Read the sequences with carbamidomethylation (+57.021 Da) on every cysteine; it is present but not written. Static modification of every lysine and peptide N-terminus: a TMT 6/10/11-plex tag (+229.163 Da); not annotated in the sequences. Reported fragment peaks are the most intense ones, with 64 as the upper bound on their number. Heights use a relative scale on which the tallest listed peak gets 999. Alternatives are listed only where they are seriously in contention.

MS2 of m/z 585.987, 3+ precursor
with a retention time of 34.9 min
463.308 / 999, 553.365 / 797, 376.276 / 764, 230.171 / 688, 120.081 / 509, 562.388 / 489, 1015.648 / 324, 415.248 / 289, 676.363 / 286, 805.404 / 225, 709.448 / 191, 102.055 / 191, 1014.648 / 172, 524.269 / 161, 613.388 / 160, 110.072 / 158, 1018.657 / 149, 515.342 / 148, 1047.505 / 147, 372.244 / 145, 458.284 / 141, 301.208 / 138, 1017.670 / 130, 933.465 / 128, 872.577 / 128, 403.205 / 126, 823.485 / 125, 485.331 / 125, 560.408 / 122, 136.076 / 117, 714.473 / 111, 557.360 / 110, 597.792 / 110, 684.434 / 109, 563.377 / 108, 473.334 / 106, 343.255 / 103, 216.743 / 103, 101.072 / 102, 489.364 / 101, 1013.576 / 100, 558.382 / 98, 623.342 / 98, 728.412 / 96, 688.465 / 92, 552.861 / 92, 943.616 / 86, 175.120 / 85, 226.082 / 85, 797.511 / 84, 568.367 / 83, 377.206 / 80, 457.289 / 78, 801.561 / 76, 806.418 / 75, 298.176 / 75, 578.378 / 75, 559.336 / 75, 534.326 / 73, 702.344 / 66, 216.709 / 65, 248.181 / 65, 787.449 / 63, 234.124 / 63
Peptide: GQFNEQNFVSK (0.99)
Mods: only the fixed ones
Molecular formula: C73[13C]8H124N18[15N]2O23
Calculated monoisotopic mass: 1754.9357 Da
Matched intensity: 42%
Backbone bonds with an ion: 7 of 10
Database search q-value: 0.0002
Neutral mass: 1754.939 Da
Labelled peaks:
- Q immonium, 101.072
- E immonium, 102.055
- F immonium, 120.081
- whole tag, 230.171
- y1, 376.276
- b2, 415.248
- y2, 463.308
- a3, 534.326
- b4, 676.363
- y4, 709.448
- b5, 805.404
- y5, 823.485
- b6, 933.465
- b7, 1047.505

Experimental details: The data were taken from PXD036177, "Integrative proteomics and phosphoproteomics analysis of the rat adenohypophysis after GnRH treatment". The sample under study is from Rattus norvegicus. The sample: material: adenohypophysis; multiplexed conditions: negative control and GnRH (gonadorelin) treated. Protein cleavage by trypsin. Setup: Q Exactive HF, HCD.